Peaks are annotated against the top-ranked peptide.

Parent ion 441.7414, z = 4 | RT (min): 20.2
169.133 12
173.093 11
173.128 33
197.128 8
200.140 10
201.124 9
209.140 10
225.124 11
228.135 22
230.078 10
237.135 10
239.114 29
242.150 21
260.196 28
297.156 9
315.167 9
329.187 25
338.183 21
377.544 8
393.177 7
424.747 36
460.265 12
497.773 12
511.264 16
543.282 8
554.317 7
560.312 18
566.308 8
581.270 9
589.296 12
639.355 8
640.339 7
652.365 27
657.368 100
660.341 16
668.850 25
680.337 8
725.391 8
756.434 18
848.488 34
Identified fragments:
169.133: int(VP-CO)
173.128: int(SL-CO)
197.128: int(VP)
200.140: a2
201.124: int(SL)
209.140: int(HV-CO)
228.135: b2
230.078: int(DN)
237.135: int(HV)
239.114: int(TH)
297.156: b3-H2O
315.167: b3
329.187: y7++
338.183: int(THV)
497.773: y10++
511.264: int(PGGGNK)
543.282: b5
554.317: y11++
560.312: y6
640.339: y7-NH3
657.368: y7
660.341: y13-NH3++
668.850: y13++
725.391: y14++
756.434: y8
Rank 1: (cam)-IGSLDNITHVPGGGNKK
Probability correct: 0.65
Competing matches: another sequence or form, 0.35

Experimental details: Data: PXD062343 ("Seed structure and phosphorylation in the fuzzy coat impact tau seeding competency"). Sample organism: Homo sapiens. In vitro kinase reaction (2.5 h, 30 °C); SDS-PAGE band excised, reduced, alkylated, in-gel trypsin digest; nano C18 LC (30 min gradient) on Orbitrap Exploris 480, DDA with HCD; phosphosite search with Proteome Discoverer. Conditions of this sample: treatment: SAPK4 (MAPK13) kinase. enzyme=trypsin. Recorded with HCD fragmentation (instrument: Orbitrap Exploris 480).